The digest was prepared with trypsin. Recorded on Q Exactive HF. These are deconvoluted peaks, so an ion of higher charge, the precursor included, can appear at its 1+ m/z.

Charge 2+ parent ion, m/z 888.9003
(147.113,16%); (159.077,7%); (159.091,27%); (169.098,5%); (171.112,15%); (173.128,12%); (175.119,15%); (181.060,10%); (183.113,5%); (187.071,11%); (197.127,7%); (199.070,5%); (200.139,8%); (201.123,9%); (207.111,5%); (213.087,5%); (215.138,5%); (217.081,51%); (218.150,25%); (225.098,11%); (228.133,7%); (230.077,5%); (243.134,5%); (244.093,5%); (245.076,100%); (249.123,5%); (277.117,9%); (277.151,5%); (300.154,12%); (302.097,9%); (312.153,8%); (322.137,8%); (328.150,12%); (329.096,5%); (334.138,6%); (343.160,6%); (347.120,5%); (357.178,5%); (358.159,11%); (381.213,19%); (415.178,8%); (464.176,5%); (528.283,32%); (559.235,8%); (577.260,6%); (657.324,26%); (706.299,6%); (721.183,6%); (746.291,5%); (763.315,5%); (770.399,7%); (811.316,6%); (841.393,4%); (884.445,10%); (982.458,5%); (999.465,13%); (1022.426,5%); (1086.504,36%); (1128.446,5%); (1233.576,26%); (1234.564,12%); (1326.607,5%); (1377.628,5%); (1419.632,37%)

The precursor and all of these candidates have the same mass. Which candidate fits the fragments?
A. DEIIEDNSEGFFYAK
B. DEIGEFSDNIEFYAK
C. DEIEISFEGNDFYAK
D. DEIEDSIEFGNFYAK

B, namely DEIGEFSDNIEFYAK. Matched fragment ions of the b and y series: 7 for A, 14 for B, 7 for C and 7 for D.

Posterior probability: 0.99
Peak identities:
147.113 y1
159.077 internal GE-CO
171.112 internal IG
187.071 internal GE
200.139 y2-H2O
201.123 y2-NH3
215.138 internal EI-CO
217.081 a2
218.150 y2
228.133 internal NI
230.077 internal DN
243.134 internal EI
245.076 b2
249.123 internal EF-CO
277.117 internal EF
300.154 internal EIG
334.138 internal GEF
343.160 internal DNI
357.178 internal NIE
358.159 b3
381.213 y3
415.178 b4
464.176 internal FSDN
528.283 y4
657.324 y5
770.399 y6
884.445 y7
982.458 y8-NH3
999.465 y8
1086.504 y9
1233.576 y10
1419.632 y12